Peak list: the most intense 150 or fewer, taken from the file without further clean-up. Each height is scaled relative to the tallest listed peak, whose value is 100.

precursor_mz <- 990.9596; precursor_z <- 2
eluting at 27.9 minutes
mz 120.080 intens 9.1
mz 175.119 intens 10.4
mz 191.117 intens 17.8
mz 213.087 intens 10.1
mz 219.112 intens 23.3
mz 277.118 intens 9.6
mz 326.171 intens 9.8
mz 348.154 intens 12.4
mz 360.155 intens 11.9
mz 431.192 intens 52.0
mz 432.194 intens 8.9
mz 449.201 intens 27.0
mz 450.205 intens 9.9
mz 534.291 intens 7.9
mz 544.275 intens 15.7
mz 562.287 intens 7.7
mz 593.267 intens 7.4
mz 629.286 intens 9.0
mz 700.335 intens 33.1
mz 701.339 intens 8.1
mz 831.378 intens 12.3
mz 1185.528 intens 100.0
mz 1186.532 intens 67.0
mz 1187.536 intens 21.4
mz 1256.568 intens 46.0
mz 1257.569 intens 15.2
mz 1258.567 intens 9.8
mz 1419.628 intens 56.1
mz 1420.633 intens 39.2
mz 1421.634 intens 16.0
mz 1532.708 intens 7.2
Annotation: 120.080: immonium F; 175.119: y1; 191.117: a2; 219.112: b2; 277.118: internal-FE; 348.154: b3; 431.192: b4-H2O; 432.194: b4-H2O 13C; 449.201: b4; 450.205: b4 13C; 534.291: a5; 544.275: b5-H2O; 562.287: b5; 593.267: y10^2; 700.335: y6; 701.339: y6 13C; 831.378: y7; 1185.528: y10; 1186.532: y10 13C; 1187.536: y10 13C2; 1256.568: y11; 1257.569: y11 13C; 1258.567: y11 13C2; 1419.628: y12; 1420.633: y12 13C; 1421.634: y12 13C2; 1532.708: y13
ID: AFETIYAPEQMPGQQDR
Certainty: 99%
Also possible: none in contention
Modified residues: none
Elemental formula: C86H129N23O29S
Bond coverage: 9 of 16
Source protein: Protein-methionine-sulfoxide reductase catalytic subunit MsrP (msrP, Q8XB74)
Termini: one end was not made by the enzyme
Residues the ladder does not order: A1-F2, P8-Q10, P12-D16

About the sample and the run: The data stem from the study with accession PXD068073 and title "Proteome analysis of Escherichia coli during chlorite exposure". Sample organism: Escherichia coli. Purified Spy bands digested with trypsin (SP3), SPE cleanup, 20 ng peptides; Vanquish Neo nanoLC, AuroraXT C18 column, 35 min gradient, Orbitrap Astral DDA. Proteolytic enzyme: trypsin. Instrument | Orbitrap Astral.